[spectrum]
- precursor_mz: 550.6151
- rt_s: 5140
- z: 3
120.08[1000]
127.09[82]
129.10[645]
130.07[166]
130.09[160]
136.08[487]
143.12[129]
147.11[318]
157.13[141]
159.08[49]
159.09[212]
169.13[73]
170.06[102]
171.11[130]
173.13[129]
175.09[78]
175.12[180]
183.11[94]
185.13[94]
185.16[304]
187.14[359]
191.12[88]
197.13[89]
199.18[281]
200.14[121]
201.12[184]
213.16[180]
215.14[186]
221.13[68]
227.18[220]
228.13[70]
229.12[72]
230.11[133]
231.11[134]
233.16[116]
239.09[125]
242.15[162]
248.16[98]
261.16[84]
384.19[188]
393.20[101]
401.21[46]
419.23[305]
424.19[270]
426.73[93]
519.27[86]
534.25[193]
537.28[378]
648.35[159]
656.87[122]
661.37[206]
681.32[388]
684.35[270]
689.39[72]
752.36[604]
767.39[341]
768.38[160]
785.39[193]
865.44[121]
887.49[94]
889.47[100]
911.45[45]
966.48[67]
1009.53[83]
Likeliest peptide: HTNALFTIAFDGNTK (99%)
Bond coverage: 10 of 14
Identified fragments: 120.08 is imm. F, 129.10 is y1-H2O, 130.09 is y1-NH3, 147.11 is y1, 157.13 is internal AL-CO, 185.13 is internal AL, 187.14 is internal TI-CO, 197.13 is internal TI-H2O, 215.14 is internal TI, 233.16 is internal LF-CO, 248.16 is y2, 261.16 is internal LF, 384.19 is b7-H2O 2+, 393.20 is b7 2+, 401.21 is y4-H2O, 419.23 is y4, 424.19 is b4, 519.27 is b5-H2O, 534.25 is y5, 537.28 is b5, 681.32 is y6, 684.35 is b6, 752.36 is y7, 767.39 is b7-H2O, 785.39 is b7, 865.44 is y8, 966.48 is y9

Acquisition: The proteins were cleaved with trypsin.